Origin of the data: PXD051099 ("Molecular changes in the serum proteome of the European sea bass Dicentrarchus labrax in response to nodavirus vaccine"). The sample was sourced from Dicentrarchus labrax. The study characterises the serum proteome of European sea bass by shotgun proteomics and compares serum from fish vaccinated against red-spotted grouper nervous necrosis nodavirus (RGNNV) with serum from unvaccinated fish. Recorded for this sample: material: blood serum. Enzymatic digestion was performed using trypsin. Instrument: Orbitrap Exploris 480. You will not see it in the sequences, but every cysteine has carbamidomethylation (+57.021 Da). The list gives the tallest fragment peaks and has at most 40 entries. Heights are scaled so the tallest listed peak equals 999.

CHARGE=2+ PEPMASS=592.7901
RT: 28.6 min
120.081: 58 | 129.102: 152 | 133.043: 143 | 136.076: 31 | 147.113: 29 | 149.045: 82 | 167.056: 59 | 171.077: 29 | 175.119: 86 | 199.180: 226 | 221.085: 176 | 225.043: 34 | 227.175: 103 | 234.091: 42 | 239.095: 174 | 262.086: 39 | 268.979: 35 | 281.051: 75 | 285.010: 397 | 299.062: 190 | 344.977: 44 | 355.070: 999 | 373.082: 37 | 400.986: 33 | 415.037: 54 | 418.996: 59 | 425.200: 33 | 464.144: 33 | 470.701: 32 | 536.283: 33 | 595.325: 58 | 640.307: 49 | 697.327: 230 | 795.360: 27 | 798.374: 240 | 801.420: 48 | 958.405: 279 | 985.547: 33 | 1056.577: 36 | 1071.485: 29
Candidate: LLCTGGSSAYR
ID confidence: near certain
Runners-up: none found
Modifications: only the fixed ones | Elemental formula: C49H81N15O17S | Mass error: +0.1 ppm | Backbone bonds with an ion: 6 of 10 | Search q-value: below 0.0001 | Organism: Dicentrarchus labrax | Precursor neutral mass: 1183.566 Da | Order taken from the database: G6-Y10
Ion assignments: y(9) at 958.405, y(8) at 798.374, y(7) at 697.327, a(2) at 199.180, imm. C(cam) at 133.043, b(2) at 227.175, y(1) at 175.119, y(6) at 640.307, y(9)-H2O²⁺ at 470.701, imm. Y at 136.076, y(10) at 1071.485